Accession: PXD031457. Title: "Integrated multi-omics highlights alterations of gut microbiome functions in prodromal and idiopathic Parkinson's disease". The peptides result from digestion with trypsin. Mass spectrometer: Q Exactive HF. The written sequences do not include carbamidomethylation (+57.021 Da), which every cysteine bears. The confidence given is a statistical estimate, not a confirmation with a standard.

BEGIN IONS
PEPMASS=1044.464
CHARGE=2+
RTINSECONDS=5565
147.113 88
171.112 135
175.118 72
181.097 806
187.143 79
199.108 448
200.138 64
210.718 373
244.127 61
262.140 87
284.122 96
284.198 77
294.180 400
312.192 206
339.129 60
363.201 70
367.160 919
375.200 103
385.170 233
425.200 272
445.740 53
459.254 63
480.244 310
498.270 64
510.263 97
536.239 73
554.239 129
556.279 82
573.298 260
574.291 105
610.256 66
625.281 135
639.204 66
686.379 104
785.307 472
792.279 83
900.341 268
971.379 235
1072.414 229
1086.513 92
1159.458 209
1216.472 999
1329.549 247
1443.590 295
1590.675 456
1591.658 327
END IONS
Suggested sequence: DAPTIFNIGSTADCAEYDK [almost certain, 99%]
Molecular formula: C89H134N22O34S | Calculated mass: 2086.9154 Da | Matched intensity: 87% | Order not fixed by the main ion series: D1-P3
Peak identities: y1 147.113 | IG internal 171.112 | PT-H2O internal 181.097 | PT internal 199.108 | y2-H2O 244.127 | y2 262.140 | b3 284.122 | PTI-H2O internal 294.180 | PTI internal 312.192 | b4-H2O 367.160 | IFN internal 375.200 | b4 385.170 | y3 425.200 | PTIF internal 459.254 | b5-H2O 480.244 | b5 498.270 | y4-H2O 536.239 | y4 554.239 | PTIFN internal 573.298 | PTIFN internal+i 574.291 | y5 625.281 | PTIFNI internal 686.379 | y6 785.307 | y7 900.341 | y8 971.379 | y9 1072.414 | y10 1159.458 | y11 1216.472 | y12 1329.549 | y13 1443.590 | y14 1590.675 | y14+i 1591.658